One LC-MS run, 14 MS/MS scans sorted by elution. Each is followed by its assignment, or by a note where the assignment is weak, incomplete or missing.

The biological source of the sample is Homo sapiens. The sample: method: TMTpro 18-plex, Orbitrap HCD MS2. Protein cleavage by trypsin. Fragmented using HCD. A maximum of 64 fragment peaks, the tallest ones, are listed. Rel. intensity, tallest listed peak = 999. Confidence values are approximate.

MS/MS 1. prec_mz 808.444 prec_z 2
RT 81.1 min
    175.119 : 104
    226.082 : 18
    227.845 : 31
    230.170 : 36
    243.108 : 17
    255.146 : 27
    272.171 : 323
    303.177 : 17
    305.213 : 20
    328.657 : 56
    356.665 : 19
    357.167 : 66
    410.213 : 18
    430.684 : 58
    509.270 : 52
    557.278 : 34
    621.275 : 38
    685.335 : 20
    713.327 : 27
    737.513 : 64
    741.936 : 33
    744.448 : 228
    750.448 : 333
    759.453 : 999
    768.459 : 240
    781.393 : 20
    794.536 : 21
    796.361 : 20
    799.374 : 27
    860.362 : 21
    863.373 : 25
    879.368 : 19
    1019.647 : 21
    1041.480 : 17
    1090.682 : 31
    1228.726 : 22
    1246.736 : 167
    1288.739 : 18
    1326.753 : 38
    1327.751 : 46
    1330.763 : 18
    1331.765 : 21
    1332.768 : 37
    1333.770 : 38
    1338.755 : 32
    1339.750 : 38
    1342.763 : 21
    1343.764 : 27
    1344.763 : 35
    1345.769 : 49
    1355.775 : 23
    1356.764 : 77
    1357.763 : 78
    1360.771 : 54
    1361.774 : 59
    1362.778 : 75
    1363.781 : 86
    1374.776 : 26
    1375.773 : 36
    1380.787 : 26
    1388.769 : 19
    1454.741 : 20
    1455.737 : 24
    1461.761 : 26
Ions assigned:
175.119  y1
272.171  y2
879.368  y8
737.513  b1
794.536  b2
1019.647  b4
1090.682  b5
255.146  y2-NH3
781.393  y8-H3PO4
1246.736  b7-H3PO4
759.453  precursor-H3PO4^2
305.213  intact tag
Best match: (+304.21)-K(+304.21)GPQASS(+79.97)PR
Est. probability: 0.90
Other possibilities: (+304.21)-K(+304.21)GPQAS(+79.97)SPR, probability 0.10
The fragments leave the site open.
Calculated monoisotopic mass: 1614.8740 Da
Share of listed intensity explained: 42%
Species: Homo sapiens
Neutral mass: 1614.873 Da

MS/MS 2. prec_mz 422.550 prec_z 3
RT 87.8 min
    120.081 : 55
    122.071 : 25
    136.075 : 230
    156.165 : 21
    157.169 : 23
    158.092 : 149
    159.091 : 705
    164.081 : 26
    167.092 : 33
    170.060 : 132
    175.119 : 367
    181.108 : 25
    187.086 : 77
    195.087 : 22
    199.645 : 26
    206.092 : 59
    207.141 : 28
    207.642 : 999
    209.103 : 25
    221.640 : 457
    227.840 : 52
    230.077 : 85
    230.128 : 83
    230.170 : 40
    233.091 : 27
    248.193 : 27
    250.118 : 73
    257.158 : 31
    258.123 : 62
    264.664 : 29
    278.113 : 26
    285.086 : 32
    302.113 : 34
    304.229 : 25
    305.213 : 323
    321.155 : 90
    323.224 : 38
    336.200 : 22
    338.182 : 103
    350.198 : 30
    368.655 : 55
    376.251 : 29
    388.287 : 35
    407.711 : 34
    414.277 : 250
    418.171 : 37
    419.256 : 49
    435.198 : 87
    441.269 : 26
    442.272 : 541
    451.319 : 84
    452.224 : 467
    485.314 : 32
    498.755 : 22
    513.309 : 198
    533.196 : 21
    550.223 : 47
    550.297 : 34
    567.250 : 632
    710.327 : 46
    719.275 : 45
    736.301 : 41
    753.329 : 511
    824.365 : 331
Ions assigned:
175.119  y1
338.182  y2
452.224  y3
567.250  y4
753.329  y5
824.365  y6
442.272  b1
221.640  b1^2
513.309  b2
257.158  b2^2
350.198  b3^2
407.711  b4^2
158.092  y1-NH3
321.155  y2-NH3
435.198  y3-NH3
550.223  y4-NH3
736.301  y5-NH3
368.655  y5-NH3^2
414.277  a1
485.314  a2
230.077  internal DN
230.128  internal AW-CO
250.118  internal NY-CO
258.123  internal AW
278.113  internal NY
302.113  internal WD
136.075  Imm-Y
159.091  Imm-W
305.213  intact tag
Best match: (+304.21)-HAWDNYR
Est. probability: 0.99
Other possibilities: none in contention
Calculated monoisotopic mass: 1264.6274 Da
Share of listed intensity explained: 73%
Species: Homo sapiens
Neutral mass: 1264.628 Da

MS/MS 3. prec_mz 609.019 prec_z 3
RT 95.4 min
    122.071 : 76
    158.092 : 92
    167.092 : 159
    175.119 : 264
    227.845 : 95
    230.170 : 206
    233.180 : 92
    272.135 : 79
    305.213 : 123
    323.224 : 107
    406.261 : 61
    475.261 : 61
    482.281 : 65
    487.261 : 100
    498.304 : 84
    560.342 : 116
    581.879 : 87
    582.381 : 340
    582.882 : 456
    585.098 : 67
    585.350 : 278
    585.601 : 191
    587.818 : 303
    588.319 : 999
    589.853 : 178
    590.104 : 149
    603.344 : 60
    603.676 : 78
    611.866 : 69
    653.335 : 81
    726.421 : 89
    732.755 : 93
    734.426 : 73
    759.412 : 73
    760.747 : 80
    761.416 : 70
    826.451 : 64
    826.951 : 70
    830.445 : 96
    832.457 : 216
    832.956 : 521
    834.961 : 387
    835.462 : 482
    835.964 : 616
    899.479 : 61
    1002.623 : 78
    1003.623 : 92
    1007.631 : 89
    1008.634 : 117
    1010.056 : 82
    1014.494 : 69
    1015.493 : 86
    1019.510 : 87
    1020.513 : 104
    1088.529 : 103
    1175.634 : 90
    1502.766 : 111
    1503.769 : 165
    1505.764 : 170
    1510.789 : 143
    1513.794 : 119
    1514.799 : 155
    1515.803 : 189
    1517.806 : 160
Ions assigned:
175.119  y1
475.261  y4
830.445  y7
1088.529  y9
498.304  b3^2
611.866  b5^2
158.092  y1-NH3
272.135  y2-NH3
603.344  precursor-NH3^3
305.213  intact tag
603.676  precursor-NH3^3 13C
Best match: (+304.21)-K(+304.21)EELNQSVNR
Est. probability: 0.90
Other possibilities: none in contention
Calculated monoisotopic mass: 1824.0351 Da
Share of listed intensity explained: 11%
Species: Homo sapiens
Neutral mass: 1824.035 Da

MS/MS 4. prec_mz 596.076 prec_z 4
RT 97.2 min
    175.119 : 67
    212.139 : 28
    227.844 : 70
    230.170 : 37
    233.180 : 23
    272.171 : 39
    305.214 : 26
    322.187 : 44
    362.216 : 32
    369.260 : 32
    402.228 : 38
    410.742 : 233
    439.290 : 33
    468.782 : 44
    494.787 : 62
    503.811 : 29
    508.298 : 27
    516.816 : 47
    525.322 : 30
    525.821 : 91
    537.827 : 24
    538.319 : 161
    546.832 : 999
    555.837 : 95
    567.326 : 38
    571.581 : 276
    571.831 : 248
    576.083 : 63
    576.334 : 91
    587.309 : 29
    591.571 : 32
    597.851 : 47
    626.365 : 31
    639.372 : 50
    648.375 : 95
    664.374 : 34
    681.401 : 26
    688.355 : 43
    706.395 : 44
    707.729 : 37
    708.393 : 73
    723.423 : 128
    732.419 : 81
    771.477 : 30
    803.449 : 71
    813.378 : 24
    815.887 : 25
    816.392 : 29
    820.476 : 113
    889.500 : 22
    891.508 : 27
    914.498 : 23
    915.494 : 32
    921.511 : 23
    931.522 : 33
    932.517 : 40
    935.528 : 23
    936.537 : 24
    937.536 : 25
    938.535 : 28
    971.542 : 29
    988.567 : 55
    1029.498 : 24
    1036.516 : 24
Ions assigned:
175.119  y1
272.171  y2
525.322  y4
723.423  y6
362.216  y6^2
820.476  y7
410.742  y7^2
891.508  y8
988.567  y9
494.787  y9^2
369.260  b1^2
508.298  y4-NH3
706.395  y6-NH3
803.449  y7-NH3
402.228  y7-NH3^2
971.542  y9-NH3
439.290  b3-H3PO4^2
503.811  b4-H3PO4^2
587.309  b5-H2O^2
597.851  b6-H3PO4^2
648.375  b7-H3PO4^2
688.355  b7-H2O^2
732.419  b9-H3PO4^2
571.581  precursor-H3PO4^4
591.571  precursor-H2O^4
305.214  intact tag
571.831  precursor-H3PO4^4 13C
Best match: (+304.21)-K(+304.21)AS(+79.97)ESTTPAPPTPRPR
Est. probability: 0.95
Other possibilities: none in contention
Calculated monoisotopic mass: 2380.2761 Da
Share of listed intensity explained: 44%
Species: Homo sapiens
Neutral mass: 2380.275 Da

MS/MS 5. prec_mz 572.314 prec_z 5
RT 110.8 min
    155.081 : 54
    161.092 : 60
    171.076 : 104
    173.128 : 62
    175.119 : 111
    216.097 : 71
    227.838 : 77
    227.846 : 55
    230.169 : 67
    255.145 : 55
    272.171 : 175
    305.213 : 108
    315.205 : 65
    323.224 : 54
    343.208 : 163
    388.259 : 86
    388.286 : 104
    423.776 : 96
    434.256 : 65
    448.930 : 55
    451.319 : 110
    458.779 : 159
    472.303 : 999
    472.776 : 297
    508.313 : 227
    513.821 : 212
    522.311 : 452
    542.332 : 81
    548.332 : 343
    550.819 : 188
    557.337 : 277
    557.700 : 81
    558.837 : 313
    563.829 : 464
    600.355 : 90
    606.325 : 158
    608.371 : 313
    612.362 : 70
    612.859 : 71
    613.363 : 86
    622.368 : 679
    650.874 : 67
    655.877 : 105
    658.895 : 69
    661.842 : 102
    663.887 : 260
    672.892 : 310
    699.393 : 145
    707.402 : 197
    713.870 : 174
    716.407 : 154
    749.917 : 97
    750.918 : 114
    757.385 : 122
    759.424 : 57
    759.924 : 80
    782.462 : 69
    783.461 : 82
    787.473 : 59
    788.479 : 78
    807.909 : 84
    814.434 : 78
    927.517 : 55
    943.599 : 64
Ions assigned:
175.119  y1
272.171  y2
343.208  y3
388.259  y4^2
423.776  y5^2
943.599  y6
472.303  y6^2
315.205  y6^3
606.325  y8^2
713.870  y10^2
757.385  y11^2
807.909  y12^2
434.256  b1
472.776  b6^2
522.311  b7^2
622.368  b9^2
672.892  b10^2
716.407  b11^2
759.924  b12^2
255.145  y2-NH3
513.821  y7-H3PO4^2
557.337  y8-H3PO4^2
661.842  y9-NH3^2
814.434  b5-NH3
927.517  b6-NH3
563.829  b8-H2O^2
613.363  b9-H2O^2
663.887  b10-H2O^2
707.402  b11-H2O^2
750.918  b12-H2O^2
155.081  internal PG
216.097  internal SQ
305.213  intact tag
Best match: (+304.21)-ESRPGLVTVTSSQST(+79.97)PAK(+304.21)APR
Est. probability: 0.95
Other possibilities: none in contention
Calculated monoisotopic mass: 2856.5356 Da
Share of listed intensity explained: 65%
Species: Homo sapiens
Neutral mass: 2856.534 Da

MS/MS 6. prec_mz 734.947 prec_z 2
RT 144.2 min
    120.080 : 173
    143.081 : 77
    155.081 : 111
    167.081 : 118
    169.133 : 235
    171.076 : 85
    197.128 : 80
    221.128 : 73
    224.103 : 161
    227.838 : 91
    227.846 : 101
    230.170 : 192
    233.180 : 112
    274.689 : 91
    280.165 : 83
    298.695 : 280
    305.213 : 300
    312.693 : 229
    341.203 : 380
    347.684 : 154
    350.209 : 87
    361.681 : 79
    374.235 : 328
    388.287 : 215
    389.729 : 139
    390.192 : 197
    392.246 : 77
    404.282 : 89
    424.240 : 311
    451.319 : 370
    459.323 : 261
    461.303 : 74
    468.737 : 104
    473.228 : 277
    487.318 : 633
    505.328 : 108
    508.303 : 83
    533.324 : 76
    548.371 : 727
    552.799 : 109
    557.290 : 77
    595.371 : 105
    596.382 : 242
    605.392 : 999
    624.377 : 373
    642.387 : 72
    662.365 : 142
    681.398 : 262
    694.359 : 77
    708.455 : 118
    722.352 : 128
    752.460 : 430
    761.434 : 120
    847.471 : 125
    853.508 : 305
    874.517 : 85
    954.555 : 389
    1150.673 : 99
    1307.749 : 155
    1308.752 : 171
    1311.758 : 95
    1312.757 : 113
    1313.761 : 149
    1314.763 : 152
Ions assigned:
451.319  y1
595.371  y3
708.455  y4
404.282  b1
533.324  b2
662.365  b3
761.434  b4
874.517  b5
505.328  a2
305.213  intact tag
Best match: (+304.21)-VEEVLSGK(+304.21)
Est. probability: 0.90
Other possibilities: none in contention
Calculated monoisotopic mass: 1467.8794 Da
Share of listed intensity explained: 12%
Species: Homo sapiens
Neutral mass: 1467.879 Da

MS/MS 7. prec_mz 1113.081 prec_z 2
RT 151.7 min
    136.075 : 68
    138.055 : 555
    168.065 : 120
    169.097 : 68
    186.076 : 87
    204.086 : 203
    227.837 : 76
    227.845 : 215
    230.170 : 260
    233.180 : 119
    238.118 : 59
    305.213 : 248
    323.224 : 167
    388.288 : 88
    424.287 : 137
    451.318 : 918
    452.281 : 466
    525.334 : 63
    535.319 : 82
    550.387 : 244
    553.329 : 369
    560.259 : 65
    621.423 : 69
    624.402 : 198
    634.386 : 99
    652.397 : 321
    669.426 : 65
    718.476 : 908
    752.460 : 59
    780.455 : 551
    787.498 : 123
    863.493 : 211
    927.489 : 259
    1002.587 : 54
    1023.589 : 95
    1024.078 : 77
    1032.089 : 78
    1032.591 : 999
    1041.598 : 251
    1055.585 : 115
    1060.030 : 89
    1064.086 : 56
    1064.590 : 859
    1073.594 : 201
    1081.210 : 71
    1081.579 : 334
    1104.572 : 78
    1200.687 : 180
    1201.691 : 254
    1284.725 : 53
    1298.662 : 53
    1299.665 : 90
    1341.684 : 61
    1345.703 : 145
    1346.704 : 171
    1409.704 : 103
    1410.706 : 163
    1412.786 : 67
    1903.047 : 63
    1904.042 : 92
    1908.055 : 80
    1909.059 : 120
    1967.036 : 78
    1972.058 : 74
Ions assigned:
451.318  y1
550.387  y2
621.423  y3
718.476  y4
1298.662  y9
452.281  b1
553.329  b2
652.397  b3
780.455  b4
927.489  b5
787.498  y5-H3PO4
1002.587  y7-H3PO4
1200.687  y9-H3PO4
535.319  b2-H2O
634.386  b3-H2O
863.493  b5-CH4SO
1409.704  b10-H3PO4
424.287  a1
525.334  a2
624.402  a3
752.460  a4
1064.086  precursor-H3PO4^2
1104.572  precursor-NH3^2
169.097  internal PA
305.213  intact tag
1201.691  y9-H3PO4 13C
1410.706  b10-H3PO4 13C
Best match: (+304.21)-FTVQM(+15.99)PTSQS(+79.97)PAVK(+304.21)
Est. probability: 0.95
Other possibilities: none in contention
Calculated monoisotopic mass: 2224.1460 Da
Share of listed intensity explained: 50%
Species: Homo sapiens
Neutral mass: 2224.147 Da

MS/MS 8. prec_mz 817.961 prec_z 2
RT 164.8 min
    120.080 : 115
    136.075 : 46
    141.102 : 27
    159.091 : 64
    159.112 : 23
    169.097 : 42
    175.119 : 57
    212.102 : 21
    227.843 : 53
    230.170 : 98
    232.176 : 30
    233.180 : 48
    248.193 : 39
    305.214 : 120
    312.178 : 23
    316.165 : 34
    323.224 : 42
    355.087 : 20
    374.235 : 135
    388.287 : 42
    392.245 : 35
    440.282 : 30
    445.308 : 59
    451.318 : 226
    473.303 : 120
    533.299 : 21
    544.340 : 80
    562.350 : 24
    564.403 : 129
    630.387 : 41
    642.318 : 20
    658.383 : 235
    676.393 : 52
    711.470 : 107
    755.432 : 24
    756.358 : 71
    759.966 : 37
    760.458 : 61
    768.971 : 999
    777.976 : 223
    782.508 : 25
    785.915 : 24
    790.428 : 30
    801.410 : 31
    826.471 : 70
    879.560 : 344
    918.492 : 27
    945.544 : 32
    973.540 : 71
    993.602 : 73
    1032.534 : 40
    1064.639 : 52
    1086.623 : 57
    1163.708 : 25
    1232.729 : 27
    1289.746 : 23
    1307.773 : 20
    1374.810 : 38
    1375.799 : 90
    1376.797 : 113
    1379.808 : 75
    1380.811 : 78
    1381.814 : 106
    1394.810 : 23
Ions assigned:
451.318  y1
564.403  y2
711.470  y3
782.508  y4
879.560  y5
440.282  y5^2
993.602  y6
1064.639  y7
1163.708  y8
642.318  b3
756.358  b4
473.303  b2-H3PO4
544.340  b3-H3PO4
658.383  b4-H3PO4
755.432  b5-H3PO4
826.471  b6-H3PO4
973.540  b7-H3PO4
1086.623  b8-H3PO4
768.971  precursor-H3PO4^2
141.102  internal PA-CO
169.097  internal PA
212.102  internal NP
316.165  internal PAF
120.080  Imm-F
305.214  intact tag
Best match: (+304.21)-S(+79.97)VANPAFLK(+304.21)
Est. probability: 0.99
Other possibilities: none in contention
Calculated monoisotopic mass: 1633.9090 Da
Share of listed intensity explained: 60%
Species: Homo sapiens
Neutral mass: 1633.907 Da

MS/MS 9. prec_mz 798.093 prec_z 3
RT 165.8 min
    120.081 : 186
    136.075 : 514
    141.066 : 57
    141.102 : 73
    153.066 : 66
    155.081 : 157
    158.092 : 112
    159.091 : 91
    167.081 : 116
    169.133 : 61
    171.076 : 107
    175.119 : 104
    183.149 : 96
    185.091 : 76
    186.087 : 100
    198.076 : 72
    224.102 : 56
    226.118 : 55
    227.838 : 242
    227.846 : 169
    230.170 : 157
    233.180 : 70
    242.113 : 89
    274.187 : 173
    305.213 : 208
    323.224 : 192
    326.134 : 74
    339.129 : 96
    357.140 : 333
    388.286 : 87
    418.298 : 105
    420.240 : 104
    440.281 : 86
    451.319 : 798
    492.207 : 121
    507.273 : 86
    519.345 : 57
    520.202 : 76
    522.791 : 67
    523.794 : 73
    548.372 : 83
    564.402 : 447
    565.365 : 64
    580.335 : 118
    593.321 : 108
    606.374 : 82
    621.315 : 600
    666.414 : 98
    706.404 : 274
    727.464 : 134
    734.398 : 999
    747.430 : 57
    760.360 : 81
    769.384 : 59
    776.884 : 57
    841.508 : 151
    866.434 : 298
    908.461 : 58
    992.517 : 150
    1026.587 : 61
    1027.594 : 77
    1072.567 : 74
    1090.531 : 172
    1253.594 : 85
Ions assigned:
451.319  y1
564.402  y2
727.464  y3
841.508  y4
1026.587  y6
420.240  b1
507.273  b2
621.315  b3
734.398  b4
1090.531  b8
1253.594  b9
593.321  a3
706.404  a4
155.081  internal PG
158.092  internal NA-CO
186.087  internal NA
224.102  internal PGS-H2O
242.113  internal PGS
357.140  internal PGSD
520.202  internal PGSDY
136.075  Imm-Y
305.213  intact tag
1027.594  y6 13C
Best match: (+304.21)-DSNIPGSDYINANYIK(+304.21)
Est. probability: 0.99
Other possibilities: none in contention
Calculated monoisotopic mass: 2391.2567 Da
Share of listed intensity explained: 58%
Species: Homo sapiens
Neutral mass: 2391.257 Da

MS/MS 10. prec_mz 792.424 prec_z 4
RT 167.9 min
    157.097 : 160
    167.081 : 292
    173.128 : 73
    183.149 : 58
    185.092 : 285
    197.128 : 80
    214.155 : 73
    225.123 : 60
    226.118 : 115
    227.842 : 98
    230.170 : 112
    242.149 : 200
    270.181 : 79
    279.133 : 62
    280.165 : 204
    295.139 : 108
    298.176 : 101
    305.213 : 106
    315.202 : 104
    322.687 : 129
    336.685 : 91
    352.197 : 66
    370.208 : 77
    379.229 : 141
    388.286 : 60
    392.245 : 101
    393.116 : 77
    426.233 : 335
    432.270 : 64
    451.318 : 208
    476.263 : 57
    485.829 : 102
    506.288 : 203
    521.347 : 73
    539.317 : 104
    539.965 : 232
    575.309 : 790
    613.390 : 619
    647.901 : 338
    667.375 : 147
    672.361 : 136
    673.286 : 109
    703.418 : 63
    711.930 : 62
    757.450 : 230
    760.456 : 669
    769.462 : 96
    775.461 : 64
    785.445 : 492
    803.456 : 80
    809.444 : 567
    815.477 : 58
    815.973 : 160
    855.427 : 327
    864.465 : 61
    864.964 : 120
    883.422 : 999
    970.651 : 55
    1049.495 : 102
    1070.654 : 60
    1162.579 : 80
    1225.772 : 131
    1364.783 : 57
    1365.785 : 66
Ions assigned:
451.318  y1
970.651  y3
485.829  y3^2
521.347  y4^2
1225.772  y6
613.390  y6^2
809.444  y9^2
539.965  y9^3
392.245  b1
506.288  b2
673.286  b3
883.422  b5
647.901  y7-H3PO4^2
711.930  y8-H3PO4^2
760.456  y9-H3PO4^2
864.465  y10-H2O^2
864.964  y10-NH3^2
575.309  b3-H3PO4
672.361  b4-H3PO4
785.445  b5-H3PO4
1049.495  b7-H2O
1162.579  b8-H2O
855.427  a5
157.097  internal PS-CO
167.081  internal PS-H2O
185.092  internal PS
214.155  internal IQ-CO
226.118  internal QP
242.149  internal IQ
280.165  internal LPS-H2O
298.176  internal LPS
370.208  internal QLQ
393.116  internal PQS(+79.97)
426.233  internal PSIQ
539.317  internal PSIQL
667.375  internal PSIQLQ
775.461  internal PSASK(+304.21)
305.213  intact tag
Best match: (+304.21)-SNS(+79.97)PLPSIQLQPQS(+79.97)PSASK(+304.21)K(+304.21)
Est. probability: 0.99
Other possibilities: none in contention
Calculated monoisotopic mass: 3165.6658 Da
Share of listed intensity explained: 79%
Species: Homo sapiens
Neutral mass: 3165.667 Da

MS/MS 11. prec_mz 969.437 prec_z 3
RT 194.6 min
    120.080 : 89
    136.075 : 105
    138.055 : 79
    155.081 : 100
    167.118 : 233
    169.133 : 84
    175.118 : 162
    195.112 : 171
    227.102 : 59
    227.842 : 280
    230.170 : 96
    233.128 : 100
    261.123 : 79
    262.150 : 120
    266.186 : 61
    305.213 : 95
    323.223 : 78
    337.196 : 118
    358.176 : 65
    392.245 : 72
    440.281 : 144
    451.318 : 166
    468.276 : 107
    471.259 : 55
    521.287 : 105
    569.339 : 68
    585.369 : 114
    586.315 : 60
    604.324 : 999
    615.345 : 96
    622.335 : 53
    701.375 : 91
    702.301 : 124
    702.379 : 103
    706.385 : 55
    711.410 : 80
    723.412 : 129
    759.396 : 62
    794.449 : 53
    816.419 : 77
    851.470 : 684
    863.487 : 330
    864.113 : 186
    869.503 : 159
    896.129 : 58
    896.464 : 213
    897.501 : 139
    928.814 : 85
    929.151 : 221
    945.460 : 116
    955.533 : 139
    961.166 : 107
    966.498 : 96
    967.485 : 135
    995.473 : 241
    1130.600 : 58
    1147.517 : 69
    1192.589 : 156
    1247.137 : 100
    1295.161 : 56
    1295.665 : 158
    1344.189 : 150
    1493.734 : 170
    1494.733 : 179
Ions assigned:
175.118  y1
262.150  y2
585.369  y5
468.276  b1
615.345  b2
702.379  b3
759.396  b4
816.419  b5
945.460  b6
1147.517  b8
711.410  y7-H3PO4
955.533  y9-H3PO4
440.281  a1
120.080  Imm-F
136.075  Imm-Y
305.213  intact tag
Best match: (+304.21)-YFSGGESDTGSSAESSPFGS(+79.97)PLLSR
Est. probability: 0.95
Other possibilities: none in contention
Calculated monoisotopic mass: 2905.2980 Da
Share of listed intensity explained: 19%
Species: Homo sapiens
Neutral mass: 2905.289 Da

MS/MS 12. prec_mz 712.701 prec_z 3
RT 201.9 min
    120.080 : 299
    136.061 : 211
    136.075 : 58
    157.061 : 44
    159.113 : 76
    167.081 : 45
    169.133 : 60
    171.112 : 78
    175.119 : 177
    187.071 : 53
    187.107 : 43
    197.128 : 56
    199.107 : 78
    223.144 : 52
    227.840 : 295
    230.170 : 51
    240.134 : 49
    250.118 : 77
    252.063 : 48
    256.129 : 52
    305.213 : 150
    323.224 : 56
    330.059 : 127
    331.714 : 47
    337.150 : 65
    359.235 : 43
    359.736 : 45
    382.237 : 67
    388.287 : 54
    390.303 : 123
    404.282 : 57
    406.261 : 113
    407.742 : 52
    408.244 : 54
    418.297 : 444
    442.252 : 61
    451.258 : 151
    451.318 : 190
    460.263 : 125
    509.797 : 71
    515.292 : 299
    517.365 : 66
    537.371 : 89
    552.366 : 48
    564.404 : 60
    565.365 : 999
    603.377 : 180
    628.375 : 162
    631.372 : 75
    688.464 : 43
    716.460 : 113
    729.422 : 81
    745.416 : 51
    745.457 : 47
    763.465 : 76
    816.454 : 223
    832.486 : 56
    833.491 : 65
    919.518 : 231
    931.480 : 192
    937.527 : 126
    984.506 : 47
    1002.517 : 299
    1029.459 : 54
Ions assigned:
175.119  y1
1029.459  y9
418.297  b1
565.365  b2
763.465  b4
937.527  b6
515.292  y5-H3PO4
628.375  y6-H3PO4
729.422  y7-H3PO4
816.454  y8-H3PO4
931.480  y9-H3PO4
1002.517  y10-H3PO4
745.457  b4-H2O
832.486  b5-H2O
919.518  b6-H2O
390.303  a1
537.371  a2
159.113  internal SV-CO
171.112  internal VA
187.071  internal AD
187.107  internal SV
199.107  internal PT
120.080  Imm-F
305.213  intact tag
Best match: (+304.21)-LFPTSSVADSTLGS(+79.97)LTR
Est. probability: 0.65
Other possibilities: (+304.21)-LFPTSSVADSTLGSLT(+79.97)R, probability 0.35
The fragments leave the site open.
Species: Homo sapiens
Neutral mass: 2135.081 Da

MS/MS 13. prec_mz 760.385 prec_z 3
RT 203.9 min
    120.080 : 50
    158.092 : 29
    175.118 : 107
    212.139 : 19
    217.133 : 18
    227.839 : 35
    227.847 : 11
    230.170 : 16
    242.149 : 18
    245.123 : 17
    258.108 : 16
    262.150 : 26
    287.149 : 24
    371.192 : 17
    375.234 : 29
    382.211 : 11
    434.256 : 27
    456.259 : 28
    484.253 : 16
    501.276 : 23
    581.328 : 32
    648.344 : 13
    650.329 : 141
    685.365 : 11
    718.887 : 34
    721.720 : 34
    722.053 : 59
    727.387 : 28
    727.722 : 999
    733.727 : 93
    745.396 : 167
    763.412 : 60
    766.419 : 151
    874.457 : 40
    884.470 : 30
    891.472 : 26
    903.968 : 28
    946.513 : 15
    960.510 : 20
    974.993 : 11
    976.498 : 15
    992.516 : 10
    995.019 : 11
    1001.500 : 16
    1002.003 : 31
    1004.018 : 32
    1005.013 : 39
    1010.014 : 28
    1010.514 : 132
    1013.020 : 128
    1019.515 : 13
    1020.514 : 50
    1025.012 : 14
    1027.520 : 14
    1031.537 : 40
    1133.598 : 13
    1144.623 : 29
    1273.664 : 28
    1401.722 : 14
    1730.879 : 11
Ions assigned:
175.118  y1
262.150  y2
375.234  y3
434.256  b1
650.329  b3
763.412  b4
891.472  b5
1020.514  b6
1133.598  b7
718.887  b9^2
158.092  y1-NH3
245.123  y2-NH3
501.276  y5-H3PO4
648.344  y6-H3PO4
581.328  y10-H3PO4^2
766.419  y13-H3PO4^2
745.396  b4-H2O
903.968  b13-H3PO4^2
960.510  b14-H3PO4^2
1004.018  b15-H3PO4^2
992.516  a6
727.722  precursor-H3PO4^3
242.149  internal LQ
258.108  internal QE
371.192  internal LQE
120.080  Imm-F
Best match: (+304.21)-ETDLQELFRPFGS(+79.97)ISR
Est. probability: 0.99
Other possibilities: none in contention
Calculated monoisotopic mass: 2278.1320 Da
Share of listed intensity explained: 67%
Species: Homo sapiens
Neutral mass: 2278.133 Da

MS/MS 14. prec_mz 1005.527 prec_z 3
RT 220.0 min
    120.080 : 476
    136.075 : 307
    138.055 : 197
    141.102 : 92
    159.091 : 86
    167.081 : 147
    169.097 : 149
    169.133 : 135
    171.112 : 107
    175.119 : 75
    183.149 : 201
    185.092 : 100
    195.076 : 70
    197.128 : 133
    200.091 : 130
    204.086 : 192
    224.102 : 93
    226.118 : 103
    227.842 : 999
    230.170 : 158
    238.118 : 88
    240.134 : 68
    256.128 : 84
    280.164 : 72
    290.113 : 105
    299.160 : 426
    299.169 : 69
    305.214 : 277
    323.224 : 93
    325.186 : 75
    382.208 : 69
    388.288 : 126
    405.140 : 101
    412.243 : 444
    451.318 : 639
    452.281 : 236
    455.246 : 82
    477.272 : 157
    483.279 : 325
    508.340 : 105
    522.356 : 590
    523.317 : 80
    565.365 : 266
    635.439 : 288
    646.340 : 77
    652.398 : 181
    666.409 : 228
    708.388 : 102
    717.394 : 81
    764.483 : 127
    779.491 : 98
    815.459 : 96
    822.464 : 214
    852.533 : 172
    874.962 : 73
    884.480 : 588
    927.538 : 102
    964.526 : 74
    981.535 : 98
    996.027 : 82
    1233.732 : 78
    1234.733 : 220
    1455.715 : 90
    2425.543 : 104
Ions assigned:
451.318  y1
522.356  y2
635.439  y3
764.483  y4
927.538  y5
452.281  b1
565.365  b2
652.398  b3
815.459  b4
884.480  b5-H3PO4
981.535  b6-H3PO4
1455.715  b10-H2O
120.080  Imm-F
136.075  Imm-Y
305.214  intact tag
Best match: (+304.21)-FLSYS(+79.97)PPPLSGLSDLEYEIAK(+304.21)
Est. probability: 0.98
Other possibilities: none in contention
Calculated monoisotopic mass: 3013.5587 Da
Share of listed intensity explained: 37%
Species: Homo sapiens
Neutral mass: 3013.559 Da